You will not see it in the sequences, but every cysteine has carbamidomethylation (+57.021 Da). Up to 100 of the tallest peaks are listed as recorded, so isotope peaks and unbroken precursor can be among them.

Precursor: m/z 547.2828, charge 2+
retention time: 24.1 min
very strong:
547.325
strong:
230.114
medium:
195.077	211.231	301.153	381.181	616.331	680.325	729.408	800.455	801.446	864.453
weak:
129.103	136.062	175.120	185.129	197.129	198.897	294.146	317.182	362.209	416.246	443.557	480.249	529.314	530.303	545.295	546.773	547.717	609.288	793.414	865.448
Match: TQALAEVSM(ox)K
Match confidence: high
Lower-ranked matches: n/a
Mods: oxidation on M9
Intensity explained: 48%
Bond coverage: 7 of 9
Taxon: Brucella abortus
Peak labels: 129.103 [y1-H2O] | 185.129 [int. AL] | 230.114 [b2] | 294.146 [y2] | 301.153 [b3] | 317.182 [y3-CH4SO] | 381.181 [y3] | 480.249 [y4] | 545.295 [y5-CH4SO] | 609.288 [y5] | 616.331 [y6-CH4SO] | 680.325 [y6] | 793.414 [y7] | 800.455 [y8-CH4SO] | 864.453 [y8]

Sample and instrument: Sample from Brucella abortus. Conditions of this sample: strain: 104-M; material: cells. The digesting enzyme was trypsin. Spectrometer: Q Exactive.